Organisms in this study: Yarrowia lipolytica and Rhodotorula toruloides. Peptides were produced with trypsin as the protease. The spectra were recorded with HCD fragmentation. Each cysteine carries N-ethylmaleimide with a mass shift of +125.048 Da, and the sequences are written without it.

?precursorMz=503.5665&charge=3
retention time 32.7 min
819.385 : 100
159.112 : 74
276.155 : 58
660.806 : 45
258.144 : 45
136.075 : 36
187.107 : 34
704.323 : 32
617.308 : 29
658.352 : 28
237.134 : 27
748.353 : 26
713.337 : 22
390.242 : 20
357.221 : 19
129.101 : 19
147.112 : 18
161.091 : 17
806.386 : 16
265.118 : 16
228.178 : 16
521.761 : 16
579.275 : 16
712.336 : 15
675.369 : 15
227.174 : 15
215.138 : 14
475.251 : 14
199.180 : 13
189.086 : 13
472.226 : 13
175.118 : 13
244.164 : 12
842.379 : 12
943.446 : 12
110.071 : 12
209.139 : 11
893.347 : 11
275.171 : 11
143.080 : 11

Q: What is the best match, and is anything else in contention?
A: TSYDVHIDETSNK, 99%

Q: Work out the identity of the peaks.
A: 147.112 = y1+ +K | 806.386 = y7+ | 943.446 = y8+ +H | 472.226 = y8++ | 521.761 = y9++ +V | 579.275 = y10++ +D | 660.806 = y11++ +Y | 704.323 = y12++ +S | 189.086 = b2+ +TS | 129.101 = y1-H2O+ | 161.091 = a2+ | 110.071 = immonium H | 136.075 = immonium Y

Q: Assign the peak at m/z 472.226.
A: m/z 472.226 is y8++: the last 8 residues (HIDETSNK), charge 2+.